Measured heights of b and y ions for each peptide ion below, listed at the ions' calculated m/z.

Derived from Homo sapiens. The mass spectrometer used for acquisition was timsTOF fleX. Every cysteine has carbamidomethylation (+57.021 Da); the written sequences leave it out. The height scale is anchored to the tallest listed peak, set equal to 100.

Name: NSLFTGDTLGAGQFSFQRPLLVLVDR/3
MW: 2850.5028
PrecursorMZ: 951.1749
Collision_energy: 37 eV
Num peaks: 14
888.002 73 y15++
923.520 81 y16++
949.463 38 b9
952.031 100 y17++
964.469 56 b18++
1006.484 73 b10
1008.573 60 y18++
1059.097 79 y19++
1077.521 29 b11
1126.079 60 b21++
1145.121 49 y21++
1175.613 18 b22++
1195.645 81 y22++
1281.689 69 b24++

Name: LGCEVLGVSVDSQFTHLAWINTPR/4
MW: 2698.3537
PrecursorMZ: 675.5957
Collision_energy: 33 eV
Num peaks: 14
742.394 37 y12++
828.428 33 b8
843.423 53 y14++
857.463 37 y7
865.414 49 b16++
892.958 29 y15++
915.460 36 b9
936.474 28 y16++
970.547 63 y8
986.008 100 y17++
1014.518 44 y18++
1014.529 40 b10
1107.606 51 y9
1120.595 41 y20++

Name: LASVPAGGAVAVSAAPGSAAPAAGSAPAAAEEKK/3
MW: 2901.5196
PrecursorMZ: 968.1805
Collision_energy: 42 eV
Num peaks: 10
840.931 50 y19++
876.450 35 y20++
911.968 67 y21++
914.494 57 y9
955.484 99 y22++
1001.526 54 y10
1005.019 85 y23++
1058.548 26 y11
1090.071 76 y25++
1125.590 100 y26++